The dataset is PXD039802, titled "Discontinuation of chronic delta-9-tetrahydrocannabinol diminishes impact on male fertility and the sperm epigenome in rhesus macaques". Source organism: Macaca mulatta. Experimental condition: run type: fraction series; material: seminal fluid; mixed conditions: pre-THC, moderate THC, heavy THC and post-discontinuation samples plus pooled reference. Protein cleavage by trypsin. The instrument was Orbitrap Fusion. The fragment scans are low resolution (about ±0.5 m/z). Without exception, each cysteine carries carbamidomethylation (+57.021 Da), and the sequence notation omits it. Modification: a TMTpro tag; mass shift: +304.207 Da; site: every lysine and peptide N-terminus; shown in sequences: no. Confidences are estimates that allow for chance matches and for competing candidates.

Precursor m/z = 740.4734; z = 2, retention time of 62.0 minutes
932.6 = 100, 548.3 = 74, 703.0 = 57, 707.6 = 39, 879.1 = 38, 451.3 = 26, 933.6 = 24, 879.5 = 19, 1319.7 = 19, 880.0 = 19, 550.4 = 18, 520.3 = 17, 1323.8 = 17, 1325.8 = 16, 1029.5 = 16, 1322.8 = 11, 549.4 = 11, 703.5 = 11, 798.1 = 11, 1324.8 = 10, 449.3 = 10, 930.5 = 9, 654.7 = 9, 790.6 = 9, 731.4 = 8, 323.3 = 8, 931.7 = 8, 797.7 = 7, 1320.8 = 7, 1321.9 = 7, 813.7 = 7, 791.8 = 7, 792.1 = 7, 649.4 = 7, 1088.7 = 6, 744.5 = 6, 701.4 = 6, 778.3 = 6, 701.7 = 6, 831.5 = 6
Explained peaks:
451.3,y(1)+ +K
550.4,y(2)+ +V
649.4,y(3)+ +V
932.6,y(6)+ +PVS
1088.7,y(8)+ +GV
449.3,b(2)+ +SG
548.3,b(3)+ +V
744.5,b(5)+ +PV
831.5,b(6)+ +S
930.5,b(7)+ +V
1029.5,b(8)+ +V
520.3,a(3)+
731.4,prec-H2O++
549.4,b(3)+ M+1
933.6,y(6)+ M+1
Call: SGVPVSVVK
Certainty: 99%
Modified residues: only the fixed ones
Molecular formula: C55[13C]14H120N12[15N]4O18
Cleavages seen: 7 of 8
From protein: BPI fold-containing family B member 1 (BPIFB1, A0A5F8A3R2)
Residues: 491-499
Organism: Macaca mulatta
Neutral mass: 1478.932 Da